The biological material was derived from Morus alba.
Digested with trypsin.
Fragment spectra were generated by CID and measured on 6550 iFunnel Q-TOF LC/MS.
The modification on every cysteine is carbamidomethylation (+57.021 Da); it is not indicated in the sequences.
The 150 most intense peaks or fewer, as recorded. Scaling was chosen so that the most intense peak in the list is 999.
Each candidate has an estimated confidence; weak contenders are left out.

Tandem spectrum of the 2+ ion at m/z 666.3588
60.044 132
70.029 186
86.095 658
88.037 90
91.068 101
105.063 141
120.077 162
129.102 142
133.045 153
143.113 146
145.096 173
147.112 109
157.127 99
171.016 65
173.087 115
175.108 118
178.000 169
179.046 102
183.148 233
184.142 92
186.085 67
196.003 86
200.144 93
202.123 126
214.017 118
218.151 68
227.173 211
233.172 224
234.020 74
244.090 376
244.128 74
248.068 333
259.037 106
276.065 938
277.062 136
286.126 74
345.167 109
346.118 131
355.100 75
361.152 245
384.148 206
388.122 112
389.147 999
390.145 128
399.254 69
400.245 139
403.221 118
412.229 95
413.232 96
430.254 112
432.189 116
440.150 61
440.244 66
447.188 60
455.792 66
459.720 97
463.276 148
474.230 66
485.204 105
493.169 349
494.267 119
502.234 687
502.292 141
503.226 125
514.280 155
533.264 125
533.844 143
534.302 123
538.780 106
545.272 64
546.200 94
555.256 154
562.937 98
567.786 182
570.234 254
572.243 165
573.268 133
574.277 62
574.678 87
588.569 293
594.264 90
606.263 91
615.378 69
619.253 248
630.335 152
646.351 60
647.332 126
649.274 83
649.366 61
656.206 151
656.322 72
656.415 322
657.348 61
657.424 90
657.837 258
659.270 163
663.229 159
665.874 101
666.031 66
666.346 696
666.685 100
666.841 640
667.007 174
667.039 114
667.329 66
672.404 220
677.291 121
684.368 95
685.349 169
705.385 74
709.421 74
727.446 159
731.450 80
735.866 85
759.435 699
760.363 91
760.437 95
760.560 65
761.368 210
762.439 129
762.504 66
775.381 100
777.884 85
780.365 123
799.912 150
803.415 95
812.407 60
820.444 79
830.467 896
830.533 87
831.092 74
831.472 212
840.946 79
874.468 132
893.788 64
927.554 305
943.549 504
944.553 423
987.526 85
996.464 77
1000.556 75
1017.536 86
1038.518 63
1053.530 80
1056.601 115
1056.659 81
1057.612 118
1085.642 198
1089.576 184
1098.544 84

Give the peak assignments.
147.112 y1 | 218.151 y2 | 403.221 y4 | 502.292 y5 | 615.378 y6 | 672.404 y7 | 759.435 y8 | 830.467 y9 | 943.549 y10 | 276.065 b2 | 389.147 b3 | 502.234 b4 | 573.268 b5 | 129.102 y1-H2O | 463.276 y10-H2O^2 | 555.256 b5-H2O | 812.407 b8-H2O | 133.045 a1 | 248.068 a2 | 361.152 a3 | 545.272 a5 | 657.348 prec-H2O^2 | 657.837 prec-NH3^2 | 666.346 prec^2 | 60.044 imm(S) | 86.095 imm(L/I) | 666.841 prec^2 isotope | 760.437 y8 isotope | 831.472 y9 isotope | 944.553 y10 isotope

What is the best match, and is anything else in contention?
CDIIASGIVNAAK
Certainty: 99%